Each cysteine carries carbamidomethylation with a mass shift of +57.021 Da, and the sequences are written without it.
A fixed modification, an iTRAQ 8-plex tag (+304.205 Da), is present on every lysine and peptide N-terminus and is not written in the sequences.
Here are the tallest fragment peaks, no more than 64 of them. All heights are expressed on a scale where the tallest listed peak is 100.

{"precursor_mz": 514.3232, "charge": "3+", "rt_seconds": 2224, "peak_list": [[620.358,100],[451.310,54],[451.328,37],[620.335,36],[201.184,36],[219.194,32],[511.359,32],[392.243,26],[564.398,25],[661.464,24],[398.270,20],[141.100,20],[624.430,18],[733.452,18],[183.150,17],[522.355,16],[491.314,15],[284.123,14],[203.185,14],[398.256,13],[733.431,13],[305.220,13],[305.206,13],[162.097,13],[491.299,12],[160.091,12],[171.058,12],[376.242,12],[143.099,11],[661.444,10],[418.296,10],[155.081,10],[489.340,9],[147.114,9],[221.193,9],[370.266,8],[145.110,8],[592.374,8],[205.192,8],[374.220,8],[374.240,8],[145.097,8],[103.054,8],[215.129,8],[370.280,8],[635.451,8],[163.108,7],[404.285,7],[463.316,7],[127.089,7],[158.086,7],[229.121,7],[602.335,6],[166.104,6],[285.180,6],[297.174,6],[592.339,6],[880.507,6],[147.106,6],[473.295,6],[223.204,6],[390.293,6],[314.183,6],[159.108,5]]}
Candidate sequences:
1. SVEIFPLK	99%
PTMs: only the fixed ones | Monoisotopic mass: 1539.9486 Da | Mass error: -0.5 ppm | Backbone bonds with an ion: 7 of 7 | Protein's organism: Mus musculus | Observed mass: 1539.948 Da | Residues the ladder does not order: none
Ion assignments:
b1	392.243
y1	451.310
a2	463.316
b2-H2O	473.295
b2	491.314
y2	564.398
b3-H2O	602.335
b3	620.358
y3	661.464
b4	733.431
b5	880.507

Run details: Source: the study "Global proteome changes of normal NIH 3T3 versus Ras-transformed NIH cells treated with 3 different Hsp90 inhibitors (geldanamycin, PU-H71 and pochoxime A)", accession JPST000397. Organism: Mus musculus. Conditions of this sample: material: cultured fibroblast cells; time: 24 h treatment; medium: DMEM with 10% fetal bovine serum; mixed in run: normal NIH-3T3 and Ras-transformed NIH-3T3 cells treated with vehicle (DMSO), geldanamycin, PU-H71 or pochoxime A. Peptides were generated by digestion with trypsin. The data come from TripleTOF 5600.